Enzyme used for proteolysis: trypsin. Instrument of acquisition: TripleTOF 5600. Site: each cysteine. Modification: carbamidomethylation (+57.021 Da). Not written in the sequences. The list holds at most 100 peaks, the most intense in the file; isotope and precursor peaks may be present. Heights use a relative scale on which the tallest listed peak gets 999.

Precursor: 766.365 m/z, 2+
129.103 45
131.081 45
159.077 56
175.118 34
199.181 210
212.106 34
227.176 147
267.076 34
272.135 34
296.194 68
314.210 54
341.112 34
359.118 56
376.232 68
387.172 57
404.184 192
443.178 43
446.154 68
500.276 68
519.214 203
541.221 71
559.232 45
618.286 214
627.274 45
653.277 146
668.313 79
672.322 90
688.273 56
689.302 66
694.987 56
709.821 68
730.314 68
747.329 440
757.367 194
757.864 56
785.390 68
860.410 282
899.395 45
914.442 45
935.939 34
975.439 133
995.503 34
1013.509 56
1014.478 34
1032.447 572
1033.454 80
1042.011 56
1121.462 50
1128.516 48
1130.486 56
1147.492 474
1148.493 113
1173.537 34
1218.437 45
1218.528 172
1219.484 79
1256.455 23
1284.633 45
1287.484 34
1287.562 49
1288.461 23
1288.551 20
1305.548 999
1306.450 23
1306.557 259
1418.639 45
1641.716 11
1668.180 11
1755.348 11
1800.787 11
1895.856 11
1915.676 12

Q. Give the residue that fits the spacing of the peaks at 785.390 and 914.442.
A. Between the peaks lies a gap of 129.052, matching glutamate (E), for which the residue mass is 129.043.

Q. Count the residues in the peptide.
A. Peptide length = 14 residues.

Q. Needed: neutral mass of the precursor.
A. Neutral mass: 1530.715 Da; formula: (m/z − 1.00728) × 2.

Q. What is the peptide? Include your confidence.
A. LLSADGDIEVDRND
Confidence: very strong
Competing matches: none

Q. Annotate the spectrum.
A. y3 at 404.184, y4 at 519.214, y5 at 618.286, y6 at 747.329, y7 at 860.410, y8 at 975.439, y9 at 1032.447, y10 at 1147.492, y11 at 1218.528, y12 at 1305.548, y12^2 at 653.277, y13 at 1418.639, y13^2 at 709.821, b2 at 227.176, b3 at 314.210, b5 at 500.276, b7 at 672.322, b8 at 785.390, b9 at 914.442, b10 at 1013.509, b12 at 1284.633, y6-17 at 730.314, y12-18 at 1287.562, b3-18 at 296.194, b10-18 at 995.503, a2 at 199.181, prec-18^2 at 757.367, int. SA-28 at 131.081, int. SA at 159.077, int. DR at 272.135, int. ADGD at 359.118, prec-18^2 iso1 at 757.864, y9 iso1 at 1033.454, y10 iso1 at 1148.493, y12 iso1 at 1306.557

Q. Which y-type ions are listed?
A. y3, y4, y5, y6, y7, y8, y9, y10, y11, y12 and y13.